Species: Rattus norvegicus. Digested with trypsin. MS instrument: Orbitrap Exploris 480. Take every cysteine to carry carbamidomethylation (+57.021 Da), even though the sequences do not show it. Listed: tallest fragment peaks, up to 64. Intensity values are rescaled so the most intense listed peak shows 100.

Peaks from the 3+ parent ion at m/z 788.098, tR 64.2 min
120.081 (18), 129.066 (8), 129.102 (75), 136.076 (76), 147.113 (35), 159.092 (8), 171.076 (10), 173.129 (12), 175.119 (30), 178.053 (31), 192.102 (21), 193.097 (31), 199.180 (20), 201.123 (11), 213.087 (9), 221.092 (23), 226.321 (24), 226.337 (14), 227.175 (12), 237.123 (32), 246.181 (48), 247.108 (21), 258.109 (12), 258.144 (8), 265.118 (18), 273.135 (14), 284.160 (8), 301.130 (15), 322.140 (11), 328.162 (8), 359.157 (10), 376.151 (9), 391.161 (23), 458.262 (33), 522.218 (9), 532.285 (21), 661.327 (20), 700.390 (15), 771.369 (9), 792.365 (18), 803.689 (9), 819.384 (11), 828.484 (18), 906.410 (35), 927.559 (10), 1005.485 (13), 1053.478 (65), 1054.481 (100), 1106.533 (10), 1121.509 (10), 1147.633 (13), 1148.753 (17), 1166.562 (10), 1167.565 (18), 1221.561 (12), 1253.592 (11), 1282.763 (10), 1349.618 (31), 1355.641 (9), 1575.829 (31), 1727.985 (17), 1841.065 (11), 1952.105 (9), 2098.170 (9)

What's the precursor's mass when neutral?
It comes to 2361.272 Da, via (m/z − 1.00728) × 3.

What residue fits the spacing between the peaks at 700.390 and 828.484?
The observed gap, 128.094, agrees with the residue mass of lysine (K), 128.095.

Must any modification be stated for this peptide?
No, nothing to report.

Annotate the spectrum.
y1 +K 147.113; y2 +V 246.181; y4 +PD 458.262; y6 +LE 700.390; y7 +K 828.484; y8 +V 927.559; y11 +LEL 1282.763; y15 1727.985; y16 +I 1841.065; y18 +EQ 2098.170; b2 +YT 265.118; b4 +EQ 522.218; y1-18 129.102; y17-17 1952.105; b2-18 247.108; b3-18 376.151; a2 237.123; int(TEQ) 359.157; imm. Y 136.076

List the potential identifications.
1. YTEQITSEKLELVKLEPDVK (99%)
Likely also present: GYTSIFNMETQQR, 2+, precursor 787.87. Ions: y1 175.119; b2 221.092; b3 322.140; y4 532.285; y5 661.327; y6 792.365; y7 906.410; y8 1053.478; y9 1166.562; y10 1253.592